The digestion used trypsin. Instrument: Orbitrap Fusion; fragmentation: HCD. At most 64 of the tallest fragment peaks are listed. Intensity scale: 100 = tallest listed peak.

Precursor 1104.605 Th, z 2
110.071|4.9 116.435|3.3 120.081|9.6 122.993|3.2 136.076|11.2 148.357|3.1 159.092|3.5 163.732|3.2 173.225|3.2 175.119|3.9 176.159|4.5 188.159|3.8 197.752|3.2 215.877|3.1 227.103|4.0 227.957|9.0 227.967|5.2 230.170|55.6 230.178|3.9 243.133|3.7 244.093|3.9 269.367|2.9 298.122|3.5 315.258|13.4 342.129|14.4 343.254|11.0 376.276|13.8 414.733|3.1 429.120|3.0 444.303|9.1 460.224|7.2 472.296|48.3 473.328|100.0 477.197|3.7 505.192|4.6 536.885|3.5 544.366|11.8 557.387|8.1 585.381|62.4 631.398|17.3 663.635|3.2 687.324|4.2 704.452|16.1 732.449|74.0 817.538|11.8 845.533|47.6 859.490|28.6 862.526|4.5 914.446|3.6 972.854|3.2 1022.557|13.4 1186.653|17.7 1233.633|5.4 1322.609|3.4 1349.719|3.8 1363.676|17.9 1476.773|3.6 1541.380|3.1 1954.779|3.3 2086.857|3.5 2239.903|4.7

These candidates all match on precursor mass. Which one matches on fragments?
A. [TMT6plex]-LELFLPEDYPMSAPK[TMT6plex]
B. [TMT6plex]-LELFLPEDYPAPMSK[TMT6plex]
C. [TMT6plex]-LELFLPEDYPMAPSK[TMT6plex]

It's A: [TMT6plex]-LELFLPEDYPMSAPK[TMT6plex].

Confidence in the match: very strong
Ion assignments: y1 (376.276), y2 (473.328), y3 (544.366), y4 (631.398), y6 (859.490), y7 (1022.557), y10 (1363.676), y11 (1476.773), b1 (343.254), b2 (472.296), b3 (585.381), b4 (732.449), b5 (845.533), b8 (1186.653), b9 (1349.719), a1 (315.258), a2 (444.303), a3 (557.387), a4 (704.452), a5 (817.538), int PE (227.103), int EL (243.133), int PED (342.129), int PEDY (505.192), immonium F (120.081), immonium Y (136.076), cleaved tag (230.170)